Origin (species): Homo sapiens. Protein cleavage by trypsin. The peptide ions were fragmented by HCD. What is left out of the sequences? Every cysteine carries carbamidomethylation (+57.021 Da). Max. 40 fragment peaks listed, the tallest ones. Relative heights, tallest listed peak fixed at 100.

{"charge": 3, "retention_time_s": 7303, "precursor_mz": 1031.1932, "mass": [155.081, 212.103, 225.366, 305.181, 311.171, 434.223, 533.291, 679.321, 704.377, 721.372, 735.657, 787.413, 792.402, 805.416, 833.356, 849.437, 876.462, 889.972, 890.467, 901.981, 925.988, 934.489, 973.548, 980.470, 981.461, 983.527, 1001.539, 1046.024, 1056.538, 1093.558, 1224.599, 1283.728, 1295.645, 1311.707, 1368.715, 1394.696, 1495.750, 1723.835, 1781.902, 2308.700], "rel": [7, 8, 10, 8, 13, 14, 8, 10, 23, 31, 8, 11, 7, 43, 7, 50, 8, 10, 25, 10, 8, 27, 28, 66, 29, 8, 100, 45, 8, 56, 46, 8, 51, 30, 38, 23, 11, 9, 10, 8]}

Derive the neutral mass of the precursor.
Multiplying (m/z − 1.00728) by 3 gives a neutral mass of 3090.558 Da.

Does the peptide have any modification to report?
No modification to report.

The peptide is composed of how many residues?
It contains 30 residues.

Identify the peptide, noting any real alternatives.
{"ERASFITPVPGGVGPMTVAMLMQSTVESAK": "confident"}

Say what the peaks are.
305.18 (y3 +SAK); 434.22 (y4 +E); 533.29 (y5 +V); 721.37 (y7 +ST); 849.44 (y8 +Q); 980.47 (y9 +M); 1093.56 (y10 +L); 1224.60 (y11 +M); 1295.65 (y12 +A); 1394.70 (y13 +V); 1495.75 (y14 +T); 1723.84 (y16 +PM); 1046.02 (y21++); 704.38 (b6); 805.42 (b7 +T); 1001.54 (b9 +PV); 1311.71 (b13); 1368.72 (b14 +G); 934.49 (b19++); 1056.54 (b21++ +ML); 787.41 (b7-H2O); 983.53 (b9-H2O); 889.97 (b18-H2O++); 890.47 (b18-NH3++); 925.99 (b19-NH3++); 973.55 (a9); 155.08 (int PG); 212.10 (int PGG); 311.17 (int VPGG)

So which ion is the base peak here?
Ion b9 is the peak at m/z 1001.539: the first 9 residues (ERASFITPV), charge 1+.